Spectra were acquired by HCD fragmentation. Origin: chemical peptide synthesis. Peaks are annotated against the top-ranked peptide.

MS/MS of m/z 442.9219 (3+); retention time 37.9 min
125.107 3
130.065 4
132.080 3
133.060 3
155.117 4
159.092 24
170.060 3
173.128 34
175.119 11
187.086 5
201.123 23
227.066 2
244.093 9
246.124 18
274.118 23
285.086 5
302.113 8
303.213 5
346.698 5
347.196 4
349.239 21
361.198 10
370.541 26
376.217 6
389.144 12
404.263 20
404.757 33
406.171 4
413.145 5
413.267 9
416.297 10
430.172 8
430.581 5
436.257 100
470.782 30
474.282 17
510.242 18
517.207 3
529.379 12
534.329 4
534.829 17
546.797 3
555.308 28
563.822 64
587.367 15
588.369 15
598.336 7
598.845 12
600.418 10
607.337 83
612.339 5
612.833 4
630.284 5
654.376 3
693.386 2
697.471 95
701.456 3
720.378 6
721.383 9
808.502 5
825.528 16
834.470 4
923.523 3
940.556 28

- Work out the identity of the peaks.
  175.119 -> y1 +R, 303.213 -> y2 +K, 416.297 -> y3 +L, 529.379 -> y4 +L, 600.418 -> y5 +A, 697.471 -> y6 +P, 349.239 -> y6²⁺, 825.528 -> y7 +Q, 413.267 -> y7²⁺, 940.556 -> y8 +D, 470.782 -> y8²⁺, 563.822 -> y9²⁺ +W, 376.217 -> y9³⁺, 607.337 -> y10²⁺ +S, 201.123 -> b2 +LS, 630.284 -> b5 +WDQ, 808.502 -> y7-NH3, 404.757 -> y7-NH3²⁺, 923.523 -> y8-NH3, 555.308 -> y9-NH3²⁺, 598.336 -> y10-H2O²⁺, 173.128 -> a2, 244.093 -> DQ internal, 246.124 -> SW-CO internal, 274.118 -> SW internal, 302.113 -> WD internal, 389.144 -> SWD internal, 430.172 -> WDQ internal, 517.207 -> SWDQ internal, 159.092 -> imm. W

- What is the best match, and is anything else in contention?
  LSWDQPALLKR
Posterior probability: 0.99